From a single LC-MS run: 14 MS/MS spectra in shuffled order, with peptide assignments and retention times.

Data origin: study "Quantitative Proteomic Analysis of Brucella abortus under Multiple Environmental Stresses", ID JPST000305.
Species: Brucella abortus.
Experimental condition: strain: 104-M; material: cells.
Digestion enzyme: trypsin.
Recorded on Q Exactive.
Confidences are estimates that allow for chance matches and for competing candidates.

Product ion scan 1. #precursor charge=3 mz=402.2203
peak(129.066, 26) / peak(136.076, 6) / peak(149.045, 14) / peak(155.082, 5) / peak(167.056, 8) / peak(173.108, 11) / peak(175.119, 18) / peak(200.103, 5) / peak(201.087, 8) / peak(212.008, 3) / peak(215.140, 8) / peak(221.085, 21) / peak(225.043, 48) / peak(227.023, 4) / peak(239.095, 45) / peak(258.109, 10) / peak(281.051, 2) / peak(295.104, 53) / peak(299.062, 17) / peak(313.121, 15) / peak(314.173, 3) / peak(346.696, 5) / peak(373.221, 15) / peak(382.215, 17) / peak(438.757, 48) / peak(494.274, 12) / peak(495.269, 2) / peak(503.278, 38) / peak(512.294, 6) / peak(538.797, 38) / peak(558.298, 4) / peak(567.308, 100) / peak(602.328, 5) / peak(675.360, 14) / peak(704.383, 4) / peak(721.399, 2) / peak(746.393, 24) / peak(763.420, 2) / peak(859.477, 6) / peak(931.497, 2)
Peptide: AGAEIAYRPTR (prob. 99%)
Assignments: 129.066 is b2 | 136.076 is Imm-Y | 175.119 is y1 | 200.103 is b3 | 201.087 is internal AE | 258.109 is internal GAE | 314.173 is internal AEI | 346.696 is y5++ | 373.221 is y3 | 382.215 is y6++ | 438.757 is y7++ | 494.274 is y8-H2O++ | 503.278 is y8++ | 512.294 is y4-NH3 | 538.797 is y9++ | 558.298 is y10-H2O++ | 567.308 is y10++ | 675.360 is y5-NH3 | 746.393 is y6-NH3 | 763.420 is y6 | 859.477 is y7-NH3
Elution time: 23.0 minutes

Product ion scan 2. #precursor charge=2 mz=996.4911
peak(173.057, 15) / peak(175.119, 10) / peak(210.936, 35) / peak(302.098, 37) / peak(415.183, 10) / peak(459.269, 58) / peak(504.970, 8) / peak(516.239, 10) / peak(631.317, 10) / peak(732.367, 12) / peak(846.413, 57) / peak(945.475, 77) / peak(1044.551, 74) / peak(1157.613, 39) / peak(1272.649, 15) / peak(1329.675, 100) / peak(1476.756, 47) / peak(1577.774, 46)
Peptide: GDEITFGDIVVNTGDGQVR (prob. 99%)
Assignments: 173.057 is b2 | 175.119 is y1 | 302.098 is b3 | 415.183 is b4 | 459.269 is y4 | 516.239 is b5 | 631.317 is y6 | 732.367 is y7 | 846.413 is y8 | 945.475 is y9 | 1044.551 is y10 | 1157.613 is y11 | 1272.649 is y12 | 1329.675 is y13 | 1476.756 is y14 | 1577.774 is y15
Elution time: 64.8 minutes

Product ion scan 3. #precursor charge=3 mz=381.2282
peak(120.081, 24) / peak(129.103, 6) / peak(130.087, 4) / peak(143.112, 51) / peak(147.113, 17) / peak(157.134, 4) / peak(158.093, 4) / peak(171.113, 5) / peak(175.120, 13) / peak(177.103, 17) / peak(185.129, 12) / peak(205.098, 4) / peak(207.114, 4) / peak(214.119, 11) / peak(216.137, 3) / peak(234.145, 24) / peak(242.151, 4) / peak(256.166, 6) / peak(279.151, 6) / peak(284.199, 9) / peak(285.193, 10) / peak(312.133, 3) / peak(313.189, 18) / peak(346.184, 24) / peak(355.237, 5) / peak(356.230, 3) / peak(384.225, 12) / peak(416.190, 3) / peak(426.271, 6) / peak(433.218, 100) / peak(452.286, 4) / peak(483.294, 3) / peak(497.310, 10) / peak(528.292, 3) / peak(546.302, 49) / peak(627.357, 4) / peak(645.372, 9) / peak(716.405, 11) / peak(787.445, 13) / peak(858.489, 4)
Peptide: GLIAAAVLSGNR (prob. 99%)
Assignments: 157.134 is internal IA-CO | 158.093 is y1-NH3 | 171.113 is b2 | 175.120 is y1 | 185.129 is internal IA | 214.119 is internal AAA | 242.151 is internal AAV | 256.166 is internal IAA | 284.199 is b3 | 313.189 is internal AAAV | 346.184 is y3 | 355.237 is b4 | 416.190 is y4-NH3 | 426.271 is b5 | 433.218 is y4 | 497.310 is b6 | 528.292 is y5-H2O | 546.302 is y5 | 627.357 is y6-H2O | 645.372 is y6 | 716.405 is y7 | 787.445 is y8 | 858.489 is y9
Elution time: 52.4 minutes

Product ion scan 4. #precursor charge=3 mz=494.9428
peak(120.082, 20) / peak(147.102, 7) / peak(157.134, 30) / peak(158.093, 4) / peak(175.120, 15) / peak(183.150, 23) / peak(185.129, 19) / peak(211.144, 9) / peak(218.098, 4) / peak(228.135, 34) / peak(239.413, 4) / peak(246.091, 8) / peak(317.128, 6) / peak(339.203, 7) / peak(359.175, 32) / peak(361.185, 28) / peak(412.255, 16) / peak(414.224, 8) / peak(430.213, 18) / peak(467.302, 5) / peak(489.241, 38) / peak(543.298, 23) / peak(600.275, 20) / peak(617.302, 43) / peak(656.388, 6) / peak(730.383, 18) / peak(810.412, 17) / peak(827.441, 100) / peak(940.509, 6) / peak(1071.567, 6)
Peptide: ALINMLPLQQGER (prob. 99%)
Assignments: 157.134 is a2 | 158.093 is y1-NH3 | 175.120 is y1 | 183.150 is internal LP-CO | 185.129 is b2 | 211.144 is internal LP | 218.098 is internal NM-CO | 228.135 is internal IN | 246.091 is internal NM | 339.203 is internal PLQ | 359.175 is internal INM | 361.185 is y3 | 412.255 is b4 | 414.224 is y7++ | 489.241 is y4 | 543.298 is b5 | 600.275 is y5-NH3 | 617.302 is y5 | 656.388 is b6 | 730.383 is y6 | 810.412 is y7-NH3 | 827.441 is y7 | 1071.567 is y9
Elution time: 62.4 minutes

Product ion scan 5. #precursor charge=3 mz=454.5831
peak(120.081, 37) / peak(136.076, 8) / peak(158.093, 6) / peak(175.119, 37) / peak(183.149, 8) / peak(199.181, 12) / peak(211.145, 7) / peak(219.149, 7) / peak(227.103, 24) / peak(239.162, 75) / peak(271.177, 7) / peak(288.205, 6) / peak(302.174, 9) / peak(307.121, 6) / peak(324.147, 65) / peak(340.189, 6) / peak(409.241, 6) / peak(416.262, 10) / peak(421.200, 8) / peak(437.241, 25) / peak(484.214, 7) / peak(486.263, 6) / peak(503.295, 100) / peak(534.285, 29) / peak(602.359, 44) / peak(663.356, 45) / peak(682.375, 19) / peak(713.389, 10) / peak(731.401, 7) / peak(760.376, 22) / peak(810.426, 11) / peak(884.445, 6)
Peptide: WHPLPEVSQLR (prob. 99%)
Assignments: 158.093 is y1-NH3 | 175.119 is y1 | 183.149 is internal PL-CO | 211.145 is internal PL | 227.103 is internal PE | 271.177 is y2-NH3 | 288.205 is y2 | 324.147 is b2 | 340.189 is internal LPE | 416.262 is y3 | 421.200 is b3 | 437.241 is internal PLPE | 486.263 is y4-NH3 | 503.295 is y4 | 534.285 is b4 | 602.359 is y5 | 713.389 is y6-H2O | 731.401 is y6 | 760.376 is b6
Elution time: 47.9 minutes

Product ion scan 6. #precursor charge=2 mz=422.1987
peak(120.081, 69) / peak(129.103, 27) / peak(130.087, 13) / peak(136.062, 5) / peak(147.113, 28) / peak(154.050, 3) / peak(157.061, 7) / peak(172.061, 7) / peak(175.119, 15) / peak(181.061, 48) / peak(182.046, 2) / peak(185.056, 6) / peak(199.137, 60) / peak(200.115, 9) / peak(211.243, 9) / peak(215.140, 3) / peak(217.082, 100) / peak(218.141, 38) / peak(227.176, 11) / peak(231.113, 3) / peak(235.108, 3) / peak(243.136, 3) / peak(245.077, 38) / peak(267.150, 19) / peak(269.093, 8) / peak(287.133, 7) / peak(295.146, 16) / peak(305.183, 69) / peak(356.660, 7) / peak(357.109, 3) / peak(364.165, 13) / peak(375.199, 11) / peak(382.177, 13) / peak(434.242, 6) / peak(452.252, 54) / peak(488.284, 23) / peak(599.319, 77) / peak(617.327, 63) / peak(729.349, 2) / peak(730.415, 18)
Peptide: DEFFSAK (prob. 95%)
Assignments: 120.081 is Imm-F | 129.103 is y1-H2O | 130.087 is y1-NH3 | 147.113 is y1 | 217.082 is a2 | 235.108 is internal FS | 245.077 is b2 | 267.150 is internal FF-CO | 295.146 is internal FF | 305.183 is y3 | 364.165 is internal FFS-H2O | 382.177 is internal FFS | 434.242 is y4-H2O | 452.252 is y4 | 599.319 is y5
Likely interfering peptide: LLEIAER, charge 2, m/z 422.25; its peaks: 175.119 is y1 | 227.176 is b2 | 375.199 is y3 | 488.284 is y4 | 617.327 is y5 | 730.415 is y6
Elution time: 37.9 minutes

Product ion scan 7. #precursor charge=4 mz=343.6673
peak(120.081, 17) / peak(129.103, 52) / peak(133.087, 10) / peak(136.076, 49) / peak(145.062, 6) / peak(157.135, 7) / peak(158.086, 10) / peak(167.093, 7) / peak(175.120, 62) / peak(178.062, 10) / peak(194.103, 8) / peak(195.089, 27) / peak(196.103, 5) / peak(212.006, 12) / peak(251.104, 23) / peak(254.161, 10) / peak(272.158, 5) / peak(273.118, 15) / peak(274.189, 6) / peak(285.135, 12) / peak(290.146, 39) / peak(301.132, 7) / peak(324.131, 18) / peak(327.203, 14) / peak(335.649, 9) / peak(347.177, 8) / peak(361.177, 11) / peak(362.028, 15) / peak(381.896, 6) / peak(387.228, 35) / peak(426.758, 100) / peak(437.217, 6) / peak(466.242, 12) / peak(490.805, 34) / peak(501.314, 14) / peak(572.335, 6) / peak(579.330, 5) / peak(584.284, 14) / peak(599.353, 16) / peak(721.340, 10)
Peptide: GHELFHYTPDR (prob. 99%)
Assignments: 120.081 is Imm-F | 136.076 is Imm-Y | 167.093 is a2 | 175.120 is y1 | 194.103 is y3++ | 195.089 is b2 | 273.118 is y2-NH3 | 290.146 is y2 | 324.131 is b3 | 361.177 is b6++ | 437.217 is b4 | 584.284 is b5 | 721.340 is b6
Elution time: 31.4 minutes

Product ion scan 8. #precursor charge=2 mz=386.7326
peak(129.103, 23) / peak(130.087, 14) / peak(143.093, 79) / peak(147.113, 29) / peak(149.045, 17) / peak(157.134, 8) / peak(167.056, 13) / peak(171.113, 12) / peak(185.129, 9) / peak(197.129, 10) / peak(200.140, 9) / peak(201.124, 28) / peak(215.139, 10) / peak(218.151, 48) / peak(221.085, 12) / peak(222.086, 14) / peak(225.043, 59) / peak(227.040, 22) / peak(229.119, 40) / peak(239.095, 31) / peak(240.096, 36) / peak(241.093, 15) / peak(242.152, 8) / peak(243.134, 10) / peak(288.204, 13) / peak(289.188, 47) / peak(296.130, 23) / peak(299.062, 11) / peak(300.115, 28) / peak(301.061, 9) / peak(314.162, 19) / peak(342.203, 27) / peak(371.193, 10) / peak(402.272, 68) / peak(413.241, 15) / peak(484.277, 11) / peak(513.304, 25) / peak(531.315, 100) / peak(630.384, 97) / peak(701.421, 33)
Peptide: AAVELAAK (prob. 99%)
Assignments: 129.103 is y1-H2O | 130.087 is y1-NH3 | 147.113 is y1 | 157.134 is internal LA-CO | 171.113 is internal AV | 185.129 is internal LA | 200.140 is y2-H2O | 201.124 is y2-NH3 | 215.139 is internal EL-CO | 218.151 is y2 | 229.119 is internal VE | 242.152 is b3 | 243.134 is internal EL | 289.188 is y3 | 342.203 is internal VEL | 371.193 is b4 | 402.272 is y4 | 413.241 is internal AVEL | 484.277 is b5 | 513.304 is y5-H2O | 531.315 is y5 | 630.384 is y6 | 701.421 is y7
Elution time: 21.6 minutes

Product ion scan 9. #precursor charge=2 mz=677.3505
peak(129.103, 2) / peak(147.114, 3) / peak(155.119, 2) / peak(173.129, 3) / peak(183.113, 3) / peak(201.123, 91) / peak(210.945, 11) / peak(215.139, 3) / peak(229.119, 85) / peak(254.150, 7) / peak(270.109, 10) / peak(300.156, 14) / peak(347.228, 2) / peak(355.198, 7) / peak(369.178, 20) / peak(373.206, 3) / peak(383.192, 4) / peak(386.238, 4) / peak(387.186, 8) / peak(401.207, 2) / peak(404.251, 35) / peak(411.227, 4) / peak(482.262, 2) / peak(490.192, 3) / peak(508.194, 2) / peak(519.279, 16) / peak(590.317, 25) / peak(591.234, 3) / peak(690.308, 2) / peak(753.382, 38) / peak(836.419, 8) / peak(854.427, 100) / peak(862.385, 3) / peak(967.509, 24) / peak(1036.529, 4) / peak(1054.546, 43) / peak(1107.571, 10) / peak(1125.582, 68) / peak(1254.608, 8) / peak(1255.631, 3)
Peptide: VEASITYADGTVK (prob. 99%)
Assignments: 129.103 is y1-H2O | 147.114 is y1 | 201.123 is a2 | 215.139 is internal IT | 229.119 is b2 | 300.156 is b3 | 347.228 is y3 | 369.178 is b4-H2O | 373.206 is internal ASIT | 386.238 is y4-H2O | 387.186 is b4 | 401.207 is internal EASI | 404.251 is y4 | 482.262 is b5-H2O | 519.279 is y5 | 590.317 is y6 | 753.382 is y7 | 836.419 is y8-H2O | 854.427 is y8 | 967.509 is y9 | 1036.529 is y10-H2O | 1054.546 is y10 | 1107.571 is y11-H2O | 1125.582 is y11
Elution time: 37.2 minutes

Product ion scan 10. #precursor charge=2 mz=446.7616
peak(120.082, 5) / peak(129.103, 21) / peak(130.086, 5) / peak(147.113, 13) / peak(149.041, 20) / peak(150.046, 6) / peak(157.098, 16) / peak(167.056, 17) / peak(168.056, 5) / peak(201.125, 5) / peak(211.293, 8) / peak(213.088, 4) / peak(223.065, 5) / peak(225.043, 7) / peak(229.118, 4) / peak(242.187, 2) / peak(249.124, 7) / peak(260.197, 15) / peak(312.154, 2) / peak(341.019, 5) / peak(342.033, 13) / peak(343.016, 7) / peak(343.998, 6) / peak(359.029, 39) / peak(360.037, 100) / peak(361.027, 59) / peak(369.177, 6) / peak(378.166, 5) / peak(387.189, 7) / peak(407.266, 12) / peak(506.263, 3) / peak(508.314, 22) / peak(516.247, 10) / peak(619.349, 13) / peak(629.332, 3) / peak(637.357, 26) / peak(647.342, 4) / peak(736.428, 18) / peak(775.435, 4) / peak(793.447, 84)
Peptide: VGVETFLK (prob. 99%)
Assignments: 120.082 is Imm-F | 129.103 is a2 | 130.086 is y1-NH3 | 147.113 is y1 | 157.098 is b2 | 201.125 is internal VE-CO | 229.118 is internal VE | 242.187 is y2-H2O | 249.124 is internal TF | 260.197 is y2 | 378.166 is internal ETF | 387.189 is internal GVET | 407.266 is y3 | 508.314 is y4 | 619.349 is y5-H2O | 637.357 is y5 | 736.428 is y6 | 775.435 is y7-H2O | 793.447 is y7
Elution time: 49.4 minutes

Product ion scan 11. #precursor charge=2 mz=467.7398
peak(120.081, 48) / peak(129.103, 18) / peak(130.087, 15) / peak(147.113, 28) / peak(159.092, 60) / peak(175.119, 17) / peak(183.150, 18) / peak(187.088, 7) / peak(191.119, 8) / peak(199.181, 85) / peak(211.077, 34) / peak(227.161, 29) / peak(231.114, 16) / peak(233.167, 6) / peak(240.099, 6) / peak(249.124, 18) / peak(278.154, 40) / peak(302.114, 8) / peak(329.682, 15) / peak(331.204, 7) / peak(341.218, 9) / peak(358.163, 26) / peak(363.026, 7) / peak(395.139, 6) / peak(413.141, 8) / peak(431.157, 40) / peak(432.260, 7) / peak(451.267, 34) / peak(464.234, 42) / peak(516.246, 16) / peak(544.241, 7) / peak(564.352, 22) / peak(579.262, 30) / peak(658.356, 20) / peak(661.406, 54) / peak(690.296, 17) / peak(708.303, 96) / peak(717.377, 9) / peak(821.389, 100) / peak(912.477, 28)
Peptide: ILEDWMK (prob. 99%)
Assignments: 129.103 is y1-H2O | 130.087 is y1-NH3 | 147.113 is y1 | 159.092 is Imm-W | 199.181 is a2 | 278.154 is y2 | 302.114 is internal DW | 358.163 is internal LED | 431.157 is internal EDW | 464.234 is y3 | 544.241 is internal LEDW | 579.262 is y4 | 690.296 is y5-H2O | 708.303 is y5 | 821.389 is y6
Elution time: 50.8 minutes

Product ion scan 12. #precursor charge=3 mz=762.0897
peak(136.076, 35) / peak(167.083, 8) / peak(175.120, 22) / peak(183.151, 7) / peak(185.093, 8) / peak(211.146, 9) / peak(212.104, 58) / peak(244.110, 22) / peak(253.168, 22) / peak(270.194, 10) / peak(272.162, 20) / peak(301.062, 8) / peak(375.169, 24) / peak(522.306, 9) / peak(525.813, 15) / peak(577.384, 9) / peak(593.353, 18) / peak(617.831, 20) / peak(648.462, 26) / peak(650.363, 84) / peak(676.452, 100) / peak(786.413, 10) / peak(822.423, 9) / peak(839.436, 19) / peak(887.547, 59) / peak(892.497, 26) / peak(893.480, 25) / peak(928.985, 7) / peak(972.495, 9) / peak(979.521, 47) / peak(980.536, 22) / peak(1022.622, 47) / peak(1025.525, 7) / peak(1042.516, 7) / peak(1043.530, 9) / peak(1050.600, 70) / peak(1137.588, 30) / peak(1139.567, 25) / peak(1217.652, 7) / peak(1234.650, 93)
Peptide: LRPPLVPNYPSASEIGAIYAR (prob. 99%)
Assignments: 136.076 is Imm-Y | 167.083 is internal PS-H2O | 175.120 is y1 | 183.151 is internal PL-CO | 185.093 is internal PS | 211.146 is internal PL | 212.104 is internal PN | 253.168 is b2-NH3 | 270.194 is b2 | 375.169 is internal PNY | 522.306 is y4 | 525.813 is b9++ | 577.384 is b5 | 617.831 is y12++ | 648.462 is a6 | 650.363 is y6 | 676.452 is b6 | 887.547 is b8 | 892.497 is y8 | 979.521 is y9 | 1022.622 is a9 | 1050.600 is b9 | 1137.588 is y11 | 1217.652 is b11-NH3 | 1234.650 is y12
Elution time: 60.8 minutes

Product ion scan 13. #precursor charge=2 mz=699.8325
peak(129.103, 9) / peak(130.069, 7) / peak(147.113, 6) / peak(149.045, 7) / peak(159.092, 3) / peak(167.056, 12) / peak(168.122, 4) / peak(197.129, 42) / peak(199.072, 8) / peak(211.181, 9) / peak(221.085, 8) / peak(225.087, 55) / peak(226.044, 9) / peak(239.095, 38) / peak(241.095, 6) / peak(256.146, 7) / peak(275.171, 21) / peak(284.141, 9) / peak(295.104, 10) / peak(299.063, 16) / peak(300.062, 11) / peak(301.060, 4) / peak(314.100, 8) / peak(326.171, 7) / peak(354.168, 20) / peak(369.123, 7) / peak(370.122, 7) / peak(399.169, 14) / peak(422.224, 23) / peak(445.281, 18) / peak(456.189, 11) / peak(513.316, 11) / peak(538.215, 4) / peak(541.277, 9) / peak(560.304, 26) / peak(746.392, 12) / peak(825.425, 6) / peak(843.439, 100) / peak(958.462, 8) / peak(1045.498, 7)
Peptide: (-17.03)-QLESDPWDGIGAK (prob. 99%)
Assignments: 129.103 is y1-H2O | 147.113 is y1 | 159.092 is Imm-W | 197.129 is a2 | 256.146 is internal PW-CO | 275.171 is y3 | 284.141 is internal PW | 326.171 is a3 | 354.168 is b3 | 399.169 is internal DPW | 422.224 is y8++ | 445.281 is y5 | 456.189 is internal PWDG | 538.215 is b5-H2O | 560.304 is y6 | 746.392 is y7 | 825.425 is y8-H2O | 843.439 is y8 | 958.462 is y9 | 1045.498 is y10
Elution time: 61.8 minutes

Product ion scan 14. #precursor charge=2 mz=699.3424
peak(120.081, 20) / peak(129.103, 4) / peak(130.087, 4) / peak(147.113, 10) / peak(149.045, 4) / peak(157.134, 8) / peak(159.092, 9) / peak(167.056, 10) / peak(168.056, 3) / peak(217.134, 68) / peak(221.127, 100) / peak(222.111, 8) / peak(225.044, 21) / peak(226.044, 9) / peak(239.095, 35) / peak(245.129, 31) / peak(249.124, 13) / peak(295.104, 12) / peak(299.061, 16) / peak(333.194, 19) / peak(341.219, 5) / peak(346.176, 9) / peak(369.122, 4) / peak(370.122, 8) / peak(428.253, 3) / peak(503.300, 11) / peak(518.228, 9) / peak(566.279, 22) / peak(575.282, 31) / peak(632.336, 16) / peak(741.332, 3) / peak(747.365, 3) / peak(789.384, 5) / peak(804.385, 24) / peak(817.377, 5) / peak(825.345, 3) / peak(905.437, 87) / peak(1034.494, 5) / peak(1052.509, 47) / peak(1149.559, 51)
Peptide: TFPFTGDEGLWK (prob. 99%)
Assignments: 120.081 is Imm-F | 129.103 is y1-H2O | 130.087 is y1-NH3 | 147.113 is y1 | 159.092 is Imm-W | 217.134 is internal FP-CO | 221.127 is a2 | 245.129 is internal FP | 249.124 is b2 | 333.194 is y2 | 346.176 is b3 | 503.300 is y4 | 518.228 is internal PFTGD | 566.279 is y10-H2O++ | 575.282 is y10++ | 632.336 is y5 | 747.365 is y6 | 804.385 is y7 | 905.437 is y8 | 1034.494 is y9-H2O | 1052.509 is y9 | 1149.559 is y10
Elution time: 67.1 minutes